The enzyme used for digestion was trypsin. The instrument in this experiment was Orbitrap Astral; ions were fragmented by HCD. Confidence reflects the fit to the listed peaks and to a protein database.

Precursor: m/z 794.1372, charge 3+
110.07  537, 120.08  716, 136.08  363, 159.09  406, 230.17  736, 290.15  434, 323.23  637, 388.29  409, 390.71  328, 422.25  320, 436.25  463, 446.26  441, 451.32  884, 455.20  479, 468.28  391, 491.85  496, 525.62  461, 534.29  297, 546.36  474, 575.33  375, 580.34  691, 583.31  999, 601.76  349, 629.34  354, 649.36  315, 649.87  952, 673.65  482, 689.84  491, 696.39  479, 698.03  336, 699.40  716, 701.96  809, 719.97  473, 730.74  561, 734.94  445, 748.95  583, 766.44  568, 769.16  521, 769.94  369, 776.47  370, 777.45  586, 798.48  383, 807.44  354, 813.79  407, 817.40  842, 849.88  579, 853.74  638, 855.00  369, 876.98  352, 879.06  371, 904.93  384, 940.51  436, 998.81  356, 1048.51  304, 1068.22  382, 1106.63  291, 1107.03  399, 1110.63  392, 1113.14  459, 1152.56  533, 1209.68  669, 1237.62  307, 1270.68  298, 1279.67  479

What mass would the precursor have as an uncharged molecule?
A neutral mass of 2379.390 Da follows from (m/z − 1.00728) × 3.

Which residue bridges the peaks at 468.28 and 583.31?
That is a gap of 115.03, so it matches aspartate (D) (residue mass 115.03).

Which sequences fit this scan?
(+304.21)-YDLPFITDEVK(+304.21)K(+304.21) (98%)

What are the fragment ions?
451.32	y1
491.85	y3^2
468.28	b1
583.31	b2
696.39	b3
940.51	b5
120.08	imm(F)
136.08	imm(Y)

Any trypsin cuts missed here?
Missed cleavages: 1; C-terminal to K11.

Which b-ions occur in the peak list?
b1, b2, b3 and b5.

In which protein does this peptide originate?
Microsomal triglyceride transfer protein large subunit (MTTP, P55157), residues 511 to 522.